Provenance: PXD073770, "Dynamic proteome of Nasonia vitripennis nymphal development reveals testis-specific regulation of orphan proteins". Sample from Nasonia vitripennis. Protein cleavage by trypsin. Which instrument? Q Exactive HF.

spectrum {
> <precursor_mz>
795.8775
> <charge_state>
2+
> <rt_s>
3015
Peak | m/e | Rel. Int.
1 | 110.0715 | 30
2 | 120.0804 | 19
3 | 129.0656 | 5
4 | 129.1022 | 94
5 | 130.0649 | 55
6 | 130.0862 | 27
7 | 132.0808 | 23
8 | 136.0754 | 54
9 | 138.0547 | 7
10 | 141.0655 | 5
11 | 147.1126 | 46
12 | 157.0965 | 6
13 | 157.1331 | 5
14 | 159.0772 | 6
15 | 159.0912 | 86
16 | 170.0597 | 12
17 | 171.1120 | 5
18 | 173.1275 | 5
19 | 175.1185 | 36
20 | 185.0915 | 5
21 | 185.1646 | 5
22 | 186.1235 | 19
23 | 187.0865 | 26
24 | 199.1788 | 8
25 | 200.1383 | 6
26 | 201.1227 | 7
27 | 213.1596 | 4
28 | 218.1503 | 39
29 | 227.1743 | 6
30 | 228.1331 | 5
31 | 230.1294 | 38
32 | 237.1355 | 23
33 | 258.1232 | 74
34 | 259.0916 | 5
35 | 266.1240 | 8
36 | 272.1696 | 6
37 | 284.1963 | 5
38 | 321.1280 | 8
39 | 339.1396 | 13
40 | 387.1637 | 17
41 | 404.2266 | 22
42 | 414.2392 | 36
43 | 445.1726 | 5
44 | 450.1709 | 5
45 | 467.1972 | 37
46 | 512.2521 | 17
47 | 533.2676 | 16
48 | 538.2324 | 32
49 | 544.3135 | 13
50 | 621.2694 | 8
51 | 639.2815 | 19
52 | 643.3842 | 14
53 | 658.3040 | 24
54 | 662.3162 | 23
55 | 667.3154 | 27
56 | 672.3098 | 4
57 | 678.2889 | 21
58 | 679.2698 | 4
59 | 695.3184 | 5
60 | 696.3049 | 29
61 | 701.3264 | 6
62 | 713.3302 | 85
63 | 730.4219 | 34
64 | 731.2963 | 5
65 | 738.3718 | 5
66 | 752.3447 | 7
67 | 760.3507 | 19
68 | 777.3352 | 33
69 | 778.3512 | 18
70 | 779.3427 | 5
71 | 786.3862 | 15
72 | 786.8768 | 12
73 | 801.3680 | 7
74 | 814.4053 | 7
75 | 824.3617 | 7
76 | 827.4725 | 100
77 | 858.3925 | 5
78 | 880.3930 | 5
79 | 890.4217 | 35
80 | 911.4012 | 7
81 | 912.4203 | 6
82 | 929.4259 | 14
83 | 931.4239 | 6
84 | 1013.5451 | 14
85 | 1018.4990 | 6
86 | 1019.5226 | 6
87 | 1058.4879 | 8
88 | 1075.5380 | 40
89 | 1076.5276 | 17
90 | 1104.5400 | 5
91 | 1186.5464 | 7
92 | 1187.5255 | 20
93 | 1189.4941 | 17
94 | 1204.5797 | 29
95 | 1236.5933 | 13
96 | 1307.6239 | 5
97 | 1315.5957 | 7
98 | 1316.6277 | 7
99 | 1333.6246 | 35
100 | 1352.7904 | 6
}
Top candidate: AWEEGKIDEEWAK, very strong
Monoisotopic mass: 1589.7362 Da
Intensity explained: 44%
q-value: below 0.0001
Protein's organism: Nasonia vitripennis
Observed mass: 1589.740 Da
Order not fixed by the main ion series: G5-K6
Fragment matches: y1-H2O at 129.1022; y1-NH3 at 130.0862; y1 at 147.1126; W immonium at 159.0912; y2-H2O at 200.1383; y2-NH3 at 201.1227; y2 at 218.1503; a2 at 230.1294; b2 at 258.1232; b3 at 387.1637; y3 at 404.2266; int. WEE at 445.1726; y4 at 533.2676; y11-H2O(2+) at 658.3040; y5 at 662.3162; y11(2+) at 667.3154; b11-H2O(2+) at 678.2889; b6 at 701.3264; y12(2+) at 760.3507; y6 at 777.3352; p-H2O(2+) at 786.8768; b7 at 814.4053; y7 at 890.4217; b8-NH3 at 912.4203; b8 at 929.4259; b9 at 1058.4879; y9 at 1075.5380; b10 at 1187.5255; y10 at 1204.5797; y11-H2O at 1315.5957; y11 at 1333.6246